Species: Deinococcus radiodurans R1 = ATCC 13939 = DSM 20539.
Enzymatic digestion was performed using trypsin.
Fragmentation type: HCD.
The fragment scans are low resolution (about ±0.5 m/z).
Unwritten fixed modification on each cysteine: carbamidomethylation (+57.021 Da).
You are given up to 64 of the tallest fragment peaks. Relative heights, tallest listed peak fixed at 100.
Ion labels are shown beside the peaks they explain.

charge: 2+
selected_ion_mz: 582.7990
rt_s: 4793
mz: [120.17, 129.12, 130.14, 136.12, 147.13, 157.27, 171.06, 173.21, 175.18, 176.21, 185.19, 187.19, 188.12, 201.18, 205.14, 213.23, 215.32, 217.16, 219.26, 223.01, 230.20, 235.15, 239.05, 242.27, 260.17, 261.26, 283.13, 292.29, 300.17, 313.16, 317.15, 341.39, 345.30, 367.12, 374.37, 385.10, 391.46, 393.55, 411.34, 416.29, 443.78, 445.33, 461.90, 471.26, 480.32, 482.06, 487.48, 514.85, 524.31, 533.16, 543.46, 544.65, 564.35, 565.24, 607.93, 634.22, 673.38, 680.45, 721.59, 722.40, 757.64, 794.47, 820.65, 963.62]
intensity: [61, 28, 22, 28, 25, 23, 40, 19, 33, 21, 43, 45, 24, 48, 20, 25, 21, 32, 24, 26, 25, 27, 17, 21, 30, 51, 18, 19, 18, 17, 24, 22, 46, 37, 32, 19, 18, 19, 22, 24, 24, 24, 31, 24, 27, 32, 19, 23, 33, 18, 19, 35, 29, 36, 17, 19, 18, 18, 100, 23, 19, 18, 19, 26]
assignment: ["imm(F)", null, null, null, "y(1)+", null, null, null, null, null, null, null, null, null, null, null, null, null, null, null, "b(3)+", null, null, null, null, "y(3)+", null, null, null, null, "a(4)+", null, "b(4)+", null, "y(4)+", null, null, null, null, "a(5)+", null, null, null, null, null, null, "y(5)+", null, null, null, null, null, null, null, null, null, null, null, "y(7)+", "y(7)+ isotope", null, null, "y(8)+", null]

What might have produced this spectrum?
GGDDVSFLLGGK
Probability: 99%

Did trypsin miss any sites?
Missed sites: 0.

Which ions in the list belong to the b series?
b3 and b4.